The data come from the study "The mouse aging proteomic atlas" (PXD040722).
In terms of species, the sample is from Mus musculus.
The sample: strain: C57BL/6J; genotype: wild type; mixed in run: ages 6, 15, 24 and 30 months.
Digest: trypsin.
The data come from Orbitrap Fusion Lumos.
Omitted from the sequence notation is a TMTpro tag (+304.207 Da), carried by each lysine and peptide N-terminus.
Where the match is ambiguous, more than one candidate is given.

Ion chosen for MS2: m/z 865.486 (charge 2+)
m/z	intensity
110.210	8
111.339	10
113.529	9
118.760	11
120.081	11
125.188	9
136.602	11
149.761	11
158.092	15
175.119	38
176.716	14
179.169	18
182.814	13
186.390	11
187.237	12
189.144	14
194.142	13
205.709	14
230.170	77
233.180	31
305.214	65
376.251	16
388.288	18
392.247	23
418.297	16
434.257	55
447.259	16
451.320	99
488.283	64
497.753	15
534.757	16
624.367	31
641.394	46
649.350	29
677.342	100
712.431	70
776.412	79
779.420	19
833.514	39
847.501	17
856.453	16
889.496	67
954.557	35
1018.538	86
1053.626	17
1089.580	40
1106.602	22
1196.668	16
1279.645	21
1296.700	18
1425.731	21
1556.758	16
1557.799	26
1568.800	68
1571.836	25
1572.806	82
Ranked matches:
1) ENEVLEAW[Trp->Kynurenin]K	high
PTMs: oxidation to kynurenine on W8 | Calculated mass: 1728.9543 Da | Precursor neutral mass: 1728.957 Da
Fragment matches:
451.320,y1
641.394,y2
712.431,y3
954.557,y5
1053.626,y6
1296.700,y8
434.257,b1
677.342,b3
776.412,b4
889.496,b5
1018.538,b6
1089.580,b7
1279.645,b8
624.367,y2-NH3
649.350,a3
305.214,whole tag